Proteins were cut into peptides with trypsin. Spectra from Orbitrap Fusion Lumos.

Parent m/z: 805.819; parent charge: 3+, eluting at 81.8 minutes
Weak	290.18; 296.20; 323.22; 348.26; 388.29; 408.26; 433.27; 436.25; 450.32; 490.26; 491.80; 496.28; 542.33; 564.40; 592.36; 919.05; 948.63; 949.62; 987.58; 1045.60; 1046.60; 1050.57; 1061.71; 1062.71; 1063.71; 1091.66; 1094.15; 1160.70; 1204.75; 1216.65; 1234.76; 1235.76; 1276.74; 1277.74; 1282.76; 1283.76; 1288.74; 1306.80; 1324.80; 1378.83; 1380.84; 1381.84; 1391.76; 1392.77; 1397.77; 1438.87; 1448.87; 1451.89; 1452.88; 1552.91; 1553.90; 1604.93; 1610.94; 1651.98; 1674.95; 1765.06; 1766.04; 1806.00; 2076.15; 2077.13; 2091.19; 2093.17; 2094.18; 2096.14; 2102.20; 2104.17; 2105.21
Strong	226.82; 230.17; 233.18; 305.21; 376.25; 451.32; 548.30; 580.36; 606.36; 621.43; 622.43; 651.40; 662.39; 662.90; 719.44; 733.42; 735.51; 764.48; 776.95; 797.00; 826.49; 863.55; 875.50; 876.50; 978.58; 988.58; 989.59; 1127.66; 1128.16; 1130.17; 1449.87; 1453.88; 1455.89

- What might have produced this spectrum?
  [+304.2071]-MNK[+304.2071]TQLIDVIAEK[+304.2071] [confident]

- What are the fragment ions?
  451.32: y1
580.36: y2
651.40: y3
764.48: y4
863.55: y5
978.58: y6
1091.66: y7
1204.75: y8
436.25: b1
491.80: b3 2+
542.33: b4 2+
606.36: b5 2+
1324.80: b6
662.90: b6 2+
719.44: b7 2+
1552.91: b8
776.95: b8 2+
1651.98: b9
826.49: b9 2+
1765.06: b10
408.26: a1
305.21: intact tag
1553.90: b8 isotope

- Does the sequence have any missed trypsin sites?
  1 missed: after K3.

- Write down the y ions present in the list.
  y1, y2, y3, y4, y5, y6, y7 and y8.